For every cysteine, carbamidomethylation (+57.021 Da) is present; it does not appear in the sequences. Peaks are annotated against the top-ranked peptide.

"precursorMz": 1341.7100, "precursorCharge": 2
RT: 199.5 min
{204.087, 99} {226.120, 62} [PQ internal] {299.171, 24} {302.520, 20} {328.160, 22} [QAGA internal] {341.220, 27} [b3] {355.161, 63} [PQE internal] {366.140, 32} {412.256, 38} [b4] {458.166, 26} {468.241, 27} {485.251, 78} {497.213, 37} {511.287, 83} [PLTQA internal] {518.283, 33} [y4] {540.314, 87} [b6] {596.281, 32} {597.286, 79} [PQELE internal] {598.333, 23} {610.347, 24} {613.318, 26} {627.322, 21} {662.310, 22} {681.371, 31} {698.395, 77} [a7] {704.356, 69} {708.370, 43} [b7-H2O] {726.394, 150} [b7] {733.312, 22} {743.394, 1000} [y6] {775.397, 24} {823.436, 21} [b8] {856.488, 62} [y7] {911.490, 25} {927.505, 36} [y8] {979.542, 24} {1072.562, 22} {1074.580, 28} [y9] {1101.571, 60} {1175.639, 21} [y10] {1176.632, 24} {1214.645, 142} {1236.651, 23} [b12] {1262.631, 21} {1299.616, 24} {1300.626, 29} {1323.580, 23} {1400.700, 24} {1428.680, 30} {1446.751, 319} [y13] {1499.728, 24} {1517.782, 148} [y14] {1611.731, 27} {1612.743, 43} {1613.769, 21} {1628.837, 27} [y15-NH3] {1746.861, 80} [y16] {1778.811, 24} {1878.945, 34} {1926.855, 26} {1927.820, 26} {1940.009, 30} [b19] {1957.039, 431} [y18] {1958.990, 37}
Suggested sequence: VLQAGAWPLTQAPSSTFAIPQELEK
Conf.: 0.99
PTMs: none; Mass error: -0.4 ppm; From protein: Cullin-2 (CUL2, Q13617); Observed mass: 2681.405 Da

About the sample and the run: Organism: Homo sapiens. Sample conditions: strain: OVISE; material: cultured cells; genotype: ARID1A mutant with tet-inducible wild-type ARID1A; treatment: doxycycline (ARID1A induction); dose: 1 µg/ml; time: 96 h; medium: RPMI 1640 with 10% fetal calf serum. Fragmentation type: HCD.